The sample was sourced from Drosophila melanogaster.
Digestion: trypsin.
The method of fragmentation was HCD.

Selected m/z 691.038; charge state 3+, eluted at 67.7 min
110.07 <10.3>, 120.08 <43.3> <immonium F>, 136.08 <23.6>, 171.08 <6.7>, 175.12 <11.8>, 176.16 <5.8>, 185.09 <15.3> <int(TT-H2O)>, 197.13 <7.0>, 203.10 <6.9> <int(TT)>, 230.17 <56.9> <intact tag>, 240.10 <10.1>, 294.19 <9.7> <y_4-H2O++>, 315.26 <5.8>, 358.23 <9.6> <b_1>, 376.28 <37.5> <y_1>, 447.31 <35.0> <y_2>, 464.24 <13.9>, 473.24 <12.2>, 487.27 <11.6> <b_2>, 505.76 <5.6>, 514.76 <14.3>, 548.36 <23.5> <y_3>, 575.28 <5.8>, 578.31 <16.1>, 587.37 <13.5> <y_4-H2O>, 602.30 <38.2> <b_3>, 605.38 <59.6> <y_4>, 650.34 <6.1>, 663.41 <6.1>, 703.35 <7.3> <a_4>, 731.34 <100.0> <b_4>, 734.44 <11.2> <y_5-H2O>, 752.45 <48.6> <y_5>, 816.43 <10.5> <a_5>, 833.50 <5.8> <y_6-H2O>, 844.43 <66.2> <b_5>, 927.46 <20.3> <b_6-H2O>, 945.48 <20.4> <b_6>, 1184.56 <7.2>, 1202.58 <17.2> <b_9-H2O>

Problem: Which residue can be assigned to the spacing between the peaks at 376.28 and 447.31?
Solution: They sit 71.03 apart, and that matches alanine (A) (residue mass 71.04).

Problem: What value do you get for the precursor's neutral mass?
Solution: 2070.092 Da, found by subtracting 1.00728 from the m/z and multiplying the difference by 3.

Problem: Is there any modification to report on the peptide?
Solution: Yes. Present: a TMT 6/10/11-plex tag on the N-terminus and a TMT 6/10/11-plex tag on K15.

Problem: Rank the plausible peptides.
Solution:
1. [TMT6plex]-QEDELTTSSVFGTAK[TMT6plex]	confident, 99%

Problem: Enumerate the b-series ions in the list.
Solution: b1, b2, b3, b4, b5 and b6.

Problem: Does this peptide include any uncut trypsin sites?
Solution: No missed cleavages.

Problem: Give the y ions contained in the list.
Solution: y1, y2, y3, y4 and y5.

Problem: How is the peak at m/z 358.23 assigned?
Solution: m/z 358.23 is b_1: the first residue (Q), charge 1+.